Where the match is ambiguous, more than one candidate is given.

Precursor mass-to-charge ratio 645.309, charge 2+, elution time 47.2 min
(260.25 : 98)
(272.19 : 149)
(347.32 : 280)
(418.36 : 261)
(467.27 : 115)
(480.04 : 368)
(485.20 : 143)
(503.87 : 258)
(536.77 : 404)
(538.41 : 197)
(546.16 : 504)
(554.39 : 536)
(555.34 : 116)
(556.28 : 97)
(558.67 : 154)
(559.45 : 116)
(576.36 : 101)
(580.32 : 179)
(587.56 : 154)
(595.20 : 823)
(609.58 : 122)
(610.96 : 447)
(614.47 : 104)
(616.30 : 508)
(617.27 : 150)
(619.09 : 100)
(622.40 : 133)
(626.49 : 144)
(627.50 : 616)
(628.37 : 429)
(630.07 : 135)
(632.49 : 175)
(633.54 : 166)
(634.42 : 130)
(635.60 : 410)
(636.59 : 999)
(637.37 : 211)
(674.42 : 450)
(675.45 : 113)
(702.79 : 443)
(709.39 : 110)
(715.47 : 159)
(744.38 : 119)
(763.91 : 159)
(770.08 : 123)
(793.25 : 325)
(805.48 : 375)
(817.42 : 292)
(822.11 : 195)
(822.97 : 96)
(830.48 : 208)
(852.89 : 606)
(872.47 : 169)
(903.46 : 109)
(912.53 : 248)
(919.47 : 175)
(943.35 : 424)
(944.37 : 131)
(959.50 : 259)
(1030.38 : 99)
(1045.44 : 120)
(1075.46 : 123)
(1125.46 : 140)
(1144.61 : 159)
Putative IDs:
* [-17.0265]-QATSNMQQASLK (very high)
Chemical formula: C52H88N16O20S | Calculated monoisotopic mass: 1288.6082 Da | Observed mass: 1288.603 Da | Stretches of unproven order: Q1-A2, L11-K12
Explained peaks: {"y2": 260.25, "y3": 347.32, "y4": 418.36, "b5-H2O": 467.27, "b5": 485.20, "y9(2+)": 503.87, "y10(2+)": 554.39, "b6": 616.30, "b6 13C": 617.27, "precursor-H2O(2+)": 636.59, "y6": 674.42, "y6 13C": 675.45, "b7": 744.38, "y7": 805.48, "b8": 872.47, "y8": 919.47, "b9": 943.35, "b9 13C": 944.37, "b10": 1030.38, "b11-H2O": 1125.46}

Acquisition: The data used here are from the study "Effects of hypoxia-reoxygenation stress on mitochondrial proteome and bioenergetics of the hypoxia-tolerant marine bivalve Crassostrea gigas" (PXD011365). The material is from Magallana gigas. Sample details: material: gill mitochondria; extract: phosphoprotein-enriched mitochondrial proteins. Proteolysis: trypsin. The data were collected using CID fragmentation. The fragment scans are low resolution (about ±0.5 m/z).